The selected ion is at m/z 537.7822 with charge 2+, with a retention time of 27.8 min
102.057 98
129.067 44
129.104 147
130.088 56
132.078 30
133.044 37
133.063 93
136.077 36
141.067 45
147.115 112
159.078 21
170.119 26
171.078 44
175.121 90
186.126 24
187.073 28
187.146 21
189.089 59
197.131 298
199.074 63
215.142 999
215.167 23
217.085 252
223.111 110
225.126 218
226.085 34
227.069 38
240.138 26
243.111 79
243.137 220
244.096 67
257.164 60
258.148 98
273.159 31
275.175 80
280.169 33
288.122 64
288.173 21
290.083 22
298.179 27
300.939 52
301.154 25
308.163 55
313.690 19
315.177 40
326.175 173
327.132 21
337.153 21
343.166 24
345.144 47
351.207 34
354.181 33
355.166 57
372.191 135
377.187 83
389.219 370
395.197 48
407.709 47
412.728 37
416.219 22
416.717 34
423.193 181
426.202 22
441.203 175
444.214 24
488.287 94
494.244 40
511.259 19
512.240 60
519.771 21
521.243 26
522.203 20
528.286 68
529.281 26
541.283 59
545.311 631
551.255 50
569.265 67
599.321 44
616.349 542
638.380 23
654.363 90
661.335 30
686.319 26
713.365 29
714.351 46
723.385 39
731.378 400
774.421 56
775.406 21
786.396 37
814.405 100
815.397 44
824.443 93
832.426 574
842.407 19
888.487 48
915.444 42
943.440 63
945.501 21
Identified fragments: 102.057 is a1, 129.067 is int. AG, 129.104 is y1-H2O, 130.088 is y1-NH3, 147.115 is y1, 159.078 is int. DA-CO, 187.073 is int. DA, 189.089 is int. TD-CO, 199.074 is int. TD-H2O, 215.142 is a2, 217.085 is int. TD, 225.126 is b2-H2O, 243.111 is int. NQ, 243.137 is b2, 244.096 is int. DAG, 257.164 is y2-H2O, 258.148 is y2-NH3, 273.159 is y5 2+, 275.175 is y2, 288.122 is int. TDA, 326.175 is b3-H2O, 343.166 is int. DAGV, 345.144 is int. TDAG, 372.191 is y3-NH3, 389.219 is y3, 407.709 is y8-H2O 2+, 416.717 is y8 2+, 441.203 is b4-H2O, 488.287 is y4, 512.240 is b5-H2O, 528.286 is y5-NH3, 545.311 is y5, 569.265 is b6-H2O, 599.321 is y6-NH3, 616.349 is y6, 713.365 is y7-H2O, 714.351 is y7-NH3, 731.378 is y7, 815.397 is y8-NH3, 832.426 is y8
Proposed sequence: ELTDAGVNQK - 99%
Mods: none
Formula: C44H75N13O18
Error: +13.5 ppm
Bond coverage: 8 of 9
Measured neutral mass: 1073.550 Da
Stretches of unproven order: E1-L2

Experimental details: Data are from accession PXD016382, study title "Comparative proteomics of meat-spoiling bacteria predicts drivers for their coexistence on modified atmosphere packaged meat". Experimental condition: material: bacterial cells; medium: meat simulation medium; time: exponential growth phase. Digestion of the proteins employed trypsin. Spectra from Q Exactive HF-X, fragmentation method HCD.